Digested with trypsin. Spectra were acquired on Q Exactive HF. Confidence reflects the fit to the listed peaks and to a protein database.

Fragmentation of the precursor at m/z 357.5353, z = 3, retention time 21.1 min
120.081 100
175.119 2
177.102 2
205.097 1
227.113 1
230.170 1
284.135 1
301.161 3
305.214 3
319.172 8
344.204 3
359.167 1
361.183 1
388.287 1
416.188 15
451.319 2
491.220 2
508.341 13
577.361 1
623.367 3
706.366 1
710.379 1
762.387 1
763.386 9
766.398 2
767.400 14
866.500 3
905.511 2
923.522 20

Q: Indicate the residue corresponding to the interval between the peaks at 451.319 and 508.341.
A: Peak-to-peak difference 57.022; matches glycine (G), residue mass 57.021.

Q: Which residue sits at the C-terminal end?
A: That is lysine (K).

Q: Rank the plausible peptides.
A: DRSGFGK(tmtpro) (prob. 95%)

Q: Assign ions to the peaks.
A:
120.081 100 Imm-F
175.119 2 none
177.102 2 int(GF-CO)
205.097 1 int(GF)
227.113 1 none
230.170 1 none
284.135 1 none
301.161 3 int(RSG)
305.214 3 whole tag
319.172 8 none
344.204 3 none
359.167 1 b3
361.183 1 none
388.287 1 none
416.188 15 b4
451.319 2 y1
491.220 2 none
508.341 13 y2
577.361 1 none
623.367 3 none
706.366 1 none
710.379 1 none
762.387 1 none
763.386 9 none
766.398 2 none
767.400 14 none
866.500 3 none
905.511 2 none
923.522 20 none

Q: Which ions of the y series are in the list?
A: y1 and y2.